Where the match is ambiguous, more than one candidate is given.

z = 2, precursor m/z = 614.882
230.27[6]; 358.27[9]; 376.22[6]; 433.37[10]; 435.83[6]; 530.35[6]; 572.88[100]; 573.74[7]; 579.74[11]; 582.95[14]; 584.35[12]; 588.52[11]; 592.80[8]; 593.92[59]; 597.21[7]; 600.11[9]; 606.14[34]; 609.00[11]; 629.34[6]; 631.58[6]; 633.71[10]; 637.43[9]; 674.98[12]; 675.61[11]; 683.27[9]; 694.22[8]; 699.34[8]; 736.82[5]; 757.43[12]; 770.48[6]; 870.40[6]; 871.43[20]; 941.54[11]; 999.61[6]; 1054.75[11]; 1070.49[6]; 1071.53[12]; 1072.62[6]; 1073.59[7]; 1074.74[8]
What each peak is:
| m/z | ion |
|---|---|
| 600.11 | y5 |
| 699.34 | y6 +V |
| 770.48 | y7 +A |
| 871.43 | y8 +T |
| 358.27 | b1 +(+229.16)-Q |
| 530.35 | b3 +TA |
| 629.34 | b4 +V |
| 757.43 | b5 +Q |
| 870.40 | b6 +L |
| 941.54 | b7 +A |
| 1054.75 | b8 +L |
| 606.14 | prec-H2O++ |
Call: (+229.16)-QTAVQLALR
Conf.: very strong, 99%
Molecular formula: C51[13C]4H98N15[15N]O15
Calculated mass: 1227.7502 Da
Explained intensity: 26%
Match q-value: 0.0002
Source protein: Putative pre-mRNA-splicing factor ATP-dependent RNA helicase DHX32 (Dhx32, Q8BZS9)
Position in protein: 121-129

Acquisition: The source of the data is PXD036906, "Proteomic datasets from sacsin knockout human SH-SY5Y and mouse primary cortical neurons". Source organism: Mus musculus. Digestion of the proteins employed trypsin. Peptide fragmentation: CID. Low-resolution MS/MS; allow 0.5 m/z on fragment masses.